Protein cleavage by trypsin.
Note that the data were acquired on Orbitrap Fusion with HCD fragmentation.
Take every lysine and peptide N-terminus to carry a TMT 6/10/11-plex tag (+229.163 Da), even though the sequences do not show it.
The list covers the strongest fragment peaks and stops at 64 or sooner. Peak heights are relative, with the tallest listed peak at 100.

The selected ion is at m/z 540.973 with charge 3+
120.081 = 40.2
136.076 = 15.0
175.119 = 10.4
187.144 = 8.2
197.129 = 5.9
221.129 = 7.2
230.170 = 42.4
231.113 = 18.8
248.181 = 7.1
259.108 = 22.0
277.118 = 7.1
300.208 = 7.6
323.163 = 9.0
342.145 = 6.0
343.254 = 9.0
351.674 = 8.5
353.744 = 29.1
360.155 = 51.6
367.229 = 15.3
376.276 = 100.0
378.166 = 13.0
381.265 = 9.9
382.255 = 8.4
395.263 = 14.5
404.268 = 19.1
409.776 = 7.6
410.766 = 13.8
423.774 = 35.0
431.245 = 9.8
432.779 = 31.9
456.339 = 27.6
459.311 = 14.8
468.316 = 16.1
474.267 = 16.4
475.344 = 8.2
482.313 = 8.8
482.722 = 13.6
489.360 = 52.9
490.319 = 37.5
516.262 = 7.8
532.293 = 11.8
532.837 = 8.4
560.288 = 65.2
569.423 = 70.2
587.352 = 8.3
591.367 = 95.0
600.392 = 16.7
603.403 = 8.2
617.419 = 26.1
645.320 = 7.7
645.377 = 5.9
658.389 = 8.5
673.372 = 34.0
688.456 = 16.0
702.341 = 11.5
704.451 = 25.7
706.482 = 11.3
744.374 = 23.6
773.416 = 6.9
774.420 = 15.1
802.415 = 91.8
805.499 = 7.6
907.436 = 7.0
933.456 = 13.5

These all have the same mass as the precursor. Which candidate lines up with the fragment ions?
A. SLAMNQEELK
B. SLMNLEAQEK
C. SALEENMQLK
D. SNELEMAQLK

D; SNELEMAQLK.

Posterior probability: 99%
Fragment annotation: 230.170 (intact tag), 376.276 (y1), 431.245 (b2), 489.360 (y2), 532.293 (a3), 560.288 (b3), 600.392 (y3-NH3), 617.419 (y3), 645.377 (a4), 673.372 (b4), 688.456 (y4), 774.420 (a5), 802.415 (b5), 933.456 (b6)